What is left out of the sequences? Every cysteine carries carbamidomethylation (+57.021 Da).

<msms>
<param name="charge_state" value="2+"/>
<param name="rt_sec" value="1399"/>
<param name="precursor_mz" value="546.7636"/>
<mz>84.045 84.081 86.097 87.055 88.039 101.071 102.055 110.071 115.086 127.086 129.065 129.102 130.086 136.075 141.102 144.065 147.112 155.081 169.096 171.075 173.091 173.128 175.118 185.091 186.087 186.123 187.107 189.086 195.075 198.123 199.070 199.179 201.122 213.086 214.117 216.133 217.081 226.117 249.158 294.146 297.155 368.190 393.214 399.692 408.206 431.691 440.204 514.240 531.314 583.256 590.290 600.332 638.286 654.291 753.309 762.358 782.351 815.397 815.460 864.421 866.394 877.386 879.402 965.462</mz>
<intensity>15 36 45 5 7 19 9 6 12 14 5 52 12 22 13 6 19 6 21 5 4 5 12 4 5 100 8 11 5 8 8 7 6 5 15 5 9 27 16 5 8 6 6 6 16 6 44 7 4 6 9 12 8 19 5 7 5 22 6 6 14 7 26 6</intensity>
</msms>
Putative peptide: NVPQAAMSM[Oxidation]K (medium); NVPQAAM[Oxidation]SMK (very low)
Neutral mass: 1091.513 Da
Labelled peaks, assuming the first: y1 = 147.112 | y2 = 294.146 | y5 = 583.256 | y6 = 654.291 | y7 = 782.351 | y8 = 879.402 | y8(2+) = 440.204 | b2 = 214.117 | y1-18 = 129.102 | y1-17 = 130.086 | y6-64 = 590.290 | y8-64(2+) = 408.206 | y8-17(2+) = 431.691 | a1 = 87.055 | a2 = 186.123 | internal PQA = 297.155 | internal PQAA = 368.190 | Imm-Q-17 = 84.045 | Imm-K-17 = 84.081 | Imm-Q = 101.071

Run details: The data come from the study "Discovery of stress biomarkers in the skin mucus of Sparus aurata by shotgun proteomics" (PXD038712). Species: Sparus aurata. Digestion was done with trypsin. Which instrument? Q Exactive.